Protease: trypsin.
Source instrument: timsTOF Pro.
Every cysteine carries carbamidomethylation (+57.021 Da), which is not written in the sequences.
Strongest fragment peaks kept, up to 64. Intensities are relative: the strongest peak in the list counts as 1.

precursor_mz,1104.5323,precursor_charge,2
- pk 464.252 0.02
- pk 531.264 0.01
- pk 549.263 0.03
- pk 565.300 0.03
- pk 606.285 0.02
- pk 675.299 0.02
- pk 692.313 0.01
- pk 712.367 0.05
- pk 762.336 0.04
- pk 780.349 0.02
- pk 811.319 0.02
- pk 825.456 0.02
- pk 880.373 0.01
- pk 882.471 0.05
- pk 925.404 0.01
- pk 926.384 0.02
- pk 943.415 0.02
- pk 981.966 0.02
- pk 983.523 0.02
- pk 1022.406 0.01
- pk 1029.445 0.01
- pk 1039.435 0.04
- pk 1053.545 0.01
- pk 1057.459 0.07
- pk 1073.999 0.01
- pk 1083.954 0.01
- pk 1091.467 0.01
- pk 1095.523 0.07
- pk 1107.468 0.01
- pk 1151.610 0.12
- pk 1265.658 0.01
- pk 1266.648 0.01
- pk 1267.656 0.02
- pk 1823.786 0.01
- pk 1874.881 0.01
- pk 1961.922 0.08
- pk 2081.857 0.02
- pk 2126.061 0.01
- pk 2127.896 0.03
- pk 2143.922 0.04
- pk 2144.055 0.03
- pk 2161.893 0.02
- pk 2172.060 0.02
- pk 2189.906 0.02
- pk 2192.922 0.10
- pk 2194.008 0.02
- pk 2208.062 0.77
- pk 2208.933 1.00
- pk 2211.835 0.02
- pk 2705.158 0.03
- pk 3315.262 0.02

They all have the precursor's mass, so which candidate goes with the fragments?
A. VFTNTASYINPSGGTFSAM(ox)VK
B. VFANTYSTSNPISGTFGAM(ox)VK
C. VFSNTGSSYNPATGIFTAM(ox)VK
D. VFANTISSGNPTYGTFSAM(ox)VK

Answer: C
Per candidate, the matched b and y ions number 4 for A, 2 for B, 15 for C and 2 for D.

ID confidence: near certain
Assignments:
ion	m/z
y(4)	464.252
b(5)	549.263
y(5)	565.300
b(6)	606.285
b(7)-H2O	675.299
y(6)	712.367
b(8)-H2O	762.336
b(8)	780.349
y(7)	825.456
y(8)	882.471
b(9)-H2O	925.404
b(9)-NH3	926.384
b(9)	943.415
y(9)	983.523
b(10)-H2O	1039.435
b(10)	1057.459
prec-H2O++	1095.523
y(11)	1151.610
y(12)	1265.658
y(18)	1874.881
y(19)	1961.922
prec	2208.062